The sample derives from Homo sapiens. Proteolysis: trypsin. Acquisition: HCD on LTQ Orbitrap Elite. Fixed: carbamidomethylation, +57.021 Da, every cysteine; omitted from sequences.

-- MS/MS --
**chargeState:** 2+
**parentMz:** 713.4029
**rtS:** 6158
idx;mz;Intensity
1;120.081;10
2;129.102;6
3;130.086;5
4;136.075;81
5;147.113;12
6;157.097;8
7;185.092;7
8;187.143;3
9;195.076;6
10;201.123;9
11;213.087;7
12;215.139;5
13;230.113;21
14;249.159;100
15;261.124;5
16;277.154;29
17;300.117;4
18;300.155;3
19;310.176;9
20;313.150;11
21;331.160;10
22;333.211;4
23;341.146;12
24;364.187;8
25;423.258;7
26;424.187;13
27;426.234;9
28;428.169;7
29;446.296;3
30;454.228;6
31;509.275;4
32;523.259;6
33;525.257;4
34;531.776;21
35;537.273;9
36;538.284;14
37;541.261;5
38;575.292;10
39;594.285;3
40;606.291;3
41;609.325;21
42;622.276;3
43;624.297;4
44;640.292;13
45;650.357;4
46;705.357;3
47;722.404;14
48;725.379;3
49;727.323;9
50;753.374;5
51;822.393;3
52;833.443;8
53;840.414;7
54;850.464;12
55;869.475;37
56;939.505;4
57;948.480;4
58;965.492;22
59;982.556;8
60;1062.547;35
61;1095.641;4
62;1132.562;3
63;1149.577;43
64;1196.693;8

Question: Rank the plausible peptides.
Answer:
1. TQTLIPYYISVK - 99%

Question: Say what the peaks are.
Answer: 136.075 is Y immonium, 869.475 is y7, 230.113 is b2, 424.187 is internal PYY, 147.113 is y1, 313.150 is b3-H2O, 331.160 is b3, 537.273 is internal IPYY, 426.234 is b4-H2O, 982.556 is y8, 1196.693 is y10, 364.187 is internal YIS, 213.087 is b2-NH3, 129.102 is y1-H2O, 130.086 is y1-NH3, 333.211 is y3, 624.297 is internal PYYIS, 1095.641 is y9, 446.296 is y4

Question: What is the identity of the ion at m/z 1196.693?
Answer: m/z 1196.693 is labelled y10, which refers to the last 10 residues (TLIPYYISVK), charge 1+.

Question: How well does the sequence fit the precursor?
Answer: From the calculated m/z, 713.4030, an error of -0.2 ppm follows.